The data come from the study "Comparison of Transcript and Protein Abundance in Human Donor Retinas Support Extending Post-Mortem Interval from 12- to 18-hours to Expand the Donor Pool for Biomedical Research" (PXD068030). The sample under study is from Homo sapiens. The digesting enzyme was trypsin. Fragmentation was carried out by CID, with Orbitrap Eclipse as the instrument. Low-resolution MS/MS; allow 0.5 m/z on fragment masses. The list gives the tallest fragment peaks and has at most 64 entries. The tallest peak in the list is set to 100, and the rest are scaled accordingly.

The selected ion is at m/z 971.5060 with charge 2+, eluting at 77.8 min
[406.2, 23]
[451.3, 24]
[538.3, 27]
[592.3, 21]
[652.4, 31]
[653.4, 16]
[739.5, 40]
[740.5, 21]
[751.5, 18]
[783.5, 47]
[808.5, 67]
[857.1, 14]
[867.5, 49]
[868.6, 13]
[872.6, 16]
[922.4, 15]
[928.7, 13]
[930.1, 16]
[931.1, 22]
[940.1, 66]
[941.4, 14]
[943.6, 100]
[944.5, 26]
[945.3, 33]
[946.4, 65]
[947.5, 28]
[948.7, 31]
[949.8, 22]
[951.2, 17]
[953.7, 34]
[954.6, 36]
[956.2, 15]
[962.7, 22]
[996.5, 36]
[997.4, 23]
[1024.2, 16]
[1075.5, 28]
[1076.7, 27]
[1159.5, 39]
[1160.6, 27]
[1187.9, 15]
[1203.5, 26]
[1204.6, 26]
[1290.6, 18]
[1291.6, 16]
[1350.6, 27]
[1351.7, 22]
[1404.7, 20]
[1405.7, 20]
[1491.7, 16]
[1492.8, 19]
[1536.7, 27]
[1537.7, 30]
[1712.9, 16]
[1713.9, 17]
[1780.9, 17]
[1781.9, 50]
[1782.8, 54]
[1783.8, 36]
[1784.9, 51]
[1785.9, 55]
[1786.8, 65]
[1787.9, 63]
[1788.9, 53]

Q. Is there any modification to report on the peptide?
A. Yes, record a TMTpro tag on the N-terminus and a TMTpro tag on K10.

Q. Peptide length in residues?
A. Residue count: 10.

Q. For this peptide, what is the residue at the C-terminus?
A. Lysine [K].

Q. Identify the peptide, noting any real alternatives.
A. (tmtpro)-TWFQEYMNSK(tmtpro)
Confidence in the match: almost certain
Competing matches: -

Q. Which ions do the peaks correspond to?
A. [(406.2, "b1"), (451.3, "y1"), (538.3, "y2"), (592.3, "b2"), (652.4, "y3"), (653.4, "y3 M+1"), (739.5, "b3"), (740.5, "b3 M+1"), (783.5, "y4"), (867.5, "b4"), (868.6, "b4 M+1"), (946.4, "y5"), (947.5, "y5 M+1"), (962.7, "precursor-H2O 2+"), (996.5, "b5"), (997.4, "b5 M+1"), (1075.5, "y6"), (1159.5, "b6"), (1160.6, "b6 M+1"), (1203.5, "y7"), (1290.6, "b7"), (1291.6, "b7 M+1"), (1350.6, "y8"), (1351.7, "y8 M+1"), (1404.7, "b8"), (1405.7, "b8 M+1"), (1491.7, "b9"), (1536.7, "y9"), (1537.7, "y9 M+1")]